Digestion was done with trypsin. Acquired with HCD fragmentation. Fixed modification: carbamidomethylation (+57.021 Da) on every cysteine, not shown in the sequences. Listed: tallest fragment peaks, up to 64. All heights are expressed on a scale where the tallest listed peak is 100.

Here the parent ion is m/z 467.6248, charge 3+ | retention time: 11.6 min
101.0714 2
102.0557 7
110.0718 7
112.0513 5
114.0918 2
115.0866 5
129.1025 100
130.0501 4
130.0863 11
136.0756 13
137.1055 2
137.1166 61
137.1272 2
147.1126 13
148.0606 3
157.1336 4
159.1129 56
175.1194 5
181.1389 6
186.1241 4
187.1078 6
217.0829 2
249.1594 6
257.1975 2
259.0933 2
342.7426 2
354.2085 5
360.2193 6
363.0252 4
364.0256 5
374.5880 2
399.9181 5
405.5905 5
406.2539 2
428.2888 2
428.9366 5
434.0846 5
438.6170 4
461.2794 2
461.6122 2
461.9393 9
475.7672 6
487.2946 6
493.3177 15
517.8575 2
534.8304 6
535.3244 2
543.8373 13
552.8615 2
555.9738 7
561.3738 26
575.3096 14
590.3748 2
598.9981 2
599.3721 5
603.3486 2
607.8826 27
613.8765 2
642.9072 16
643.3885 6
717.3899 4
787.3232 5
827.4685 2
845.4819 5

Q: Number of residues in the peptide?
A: Residue count: 12.

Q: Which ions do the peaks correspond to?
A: 147.11 (y1); 360.22 (y3); 603.35 (y5); 717.39 (y6); 845.48 (y7); 487.29 (y8++); 543.84 (y9++); 607.88 (y10++); 405.59 (y10+++); 438.62 (y11+++); 187.11 (b2); 428.29 (b4); 342.74 (b6++); 129.10 (y1-H2O); 130.09 (y1-NH3); 827.47 (y7-H2O); 534.83 (y9-H2O++); 535.32 (y9-NH3++); 599.37 (y10-NH3++); 159.11 (a2)

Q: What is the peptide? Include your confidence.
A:
1. SVKIKKNKDNVK (0.99)